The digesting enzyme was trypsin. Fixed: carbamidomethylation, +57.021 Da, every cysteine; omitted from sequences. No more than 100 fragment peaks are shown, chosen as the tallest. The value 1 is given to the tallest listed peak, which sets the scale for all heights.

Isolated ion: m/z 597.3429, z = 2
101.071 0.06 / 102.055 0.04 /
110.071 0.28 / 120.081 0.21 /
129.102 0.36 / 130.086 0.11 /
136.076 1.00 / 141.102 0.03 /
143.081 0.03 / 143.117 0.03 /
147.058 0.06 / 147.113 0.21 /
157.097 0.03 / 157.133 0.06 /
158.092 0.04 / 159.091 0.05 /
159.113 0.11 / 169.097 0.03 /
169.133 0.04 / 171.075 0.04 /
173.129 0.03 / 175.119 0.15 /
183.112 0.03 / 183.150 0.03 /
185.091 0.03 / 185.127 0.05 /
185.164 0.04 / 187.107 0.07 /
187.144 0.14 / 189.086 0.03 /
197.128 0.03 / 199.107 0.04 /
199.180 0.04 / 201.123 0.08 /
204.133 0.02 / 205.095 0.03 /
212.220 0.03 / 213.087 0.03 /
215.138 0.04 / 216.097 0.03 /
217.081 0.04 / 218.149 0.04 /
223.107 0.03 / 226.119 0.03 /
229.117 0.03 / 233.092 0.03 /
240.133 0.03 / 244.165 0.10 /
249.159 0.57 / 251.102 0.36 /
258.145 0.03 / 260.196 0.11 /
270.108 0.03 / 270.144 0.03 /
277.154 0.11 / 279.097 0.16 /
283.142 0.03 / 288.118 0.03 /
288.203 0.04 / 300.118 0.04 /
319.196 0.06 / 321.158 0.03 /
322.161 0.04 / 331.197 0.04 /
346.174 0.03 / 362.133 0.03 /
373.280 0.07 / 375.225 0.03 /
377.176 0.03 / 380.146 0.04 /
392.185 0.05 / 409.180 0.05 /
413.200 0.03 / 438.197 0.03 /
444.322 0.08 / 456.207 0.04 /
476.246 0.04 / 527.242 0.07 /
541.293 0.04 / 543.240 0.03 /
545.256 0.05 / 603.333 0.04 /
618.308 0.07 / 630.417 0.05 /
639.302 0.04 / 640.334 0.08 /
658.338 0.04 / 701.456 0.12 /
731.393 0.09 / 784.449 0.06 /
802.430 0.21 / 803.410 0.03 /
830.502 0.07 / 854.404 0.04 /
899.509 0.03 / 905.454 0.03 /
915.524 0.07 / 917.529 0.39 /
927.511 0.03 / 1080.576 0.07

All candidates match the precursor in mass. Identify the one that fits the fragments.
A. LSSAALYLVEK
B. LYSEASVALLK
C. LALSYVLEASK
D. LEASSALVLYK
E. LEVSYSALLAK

Answer: B
Count the b and y ions that match: 4 for A, 9 for B, 3 for C, 2 for D and 4 for E.

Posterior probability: 99%
Marked peaks:
102.055,E immonium
129.102,y1-H2O
130.086,y1-NH3
136.076,Y immonium
147.113,y1
240.133,int ASV-H2O
249.159,a2
258.145,int ASV
260.196,y2
270.108,int SEA-H2O
277.154,b2
288.118,int SEA
346.174,b3-H2O
362.133,int YSE-H2O
373.280,y3
380.146,int YSE
444.322,y4
630.417,y6
701.456,y7
830.502,y8
917.529,y9